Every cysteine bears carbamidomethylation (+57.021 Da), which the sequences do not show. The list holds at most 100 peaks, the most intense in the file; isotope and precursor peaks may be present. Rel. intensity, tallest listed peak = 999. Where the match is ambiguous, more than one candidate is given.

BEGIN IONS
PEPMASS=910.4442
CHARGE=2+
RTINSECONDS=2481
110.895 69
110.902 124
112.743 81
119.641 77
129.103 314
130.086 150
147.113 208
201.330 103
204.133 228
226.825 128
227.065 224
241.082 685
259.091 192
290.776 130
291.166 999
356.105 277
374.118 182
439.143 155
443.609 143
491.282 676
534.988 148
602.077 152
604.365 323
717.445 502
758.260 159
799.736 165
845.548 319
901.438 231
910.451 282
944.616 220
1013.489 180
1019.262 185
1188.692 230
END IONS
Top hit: EDEEEEDVKLLSISGK (99%)
Modified residues: none; Elemental formula: C76H126N18O33; Calculated monoisotopic mass: 1818.8735 Da; Cleavages seen: 10 of 15; Protein match: Nucleophosmin (NPM1, P06748); Position in protein: 126-141; Species: Homo sapiens; Observed mass: 1818.874 Da; Order not shown by the fragments: E1-E3, E6-D7, S12-I13
Peak identities: 129.103 y1-H2O+, 130.086 y1-NH3+, 147.113 y1+, 204.133 y2+, 227.065 b2-H2O+, 241.082 int. EE-H2O, 259.091 int. EE, 291.166 y3+, 356.105 b3-H2O+, 374.118 b3+, 491.282 y5+, 604.365 y6+, 717.445 y7+, 845.548 y8+, 901.438 prec-H2O++, 944.616 y9+, 1188.692 y11+

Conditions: The sample was obtained from Homo sapiens. Fragment ions were generated by HCD.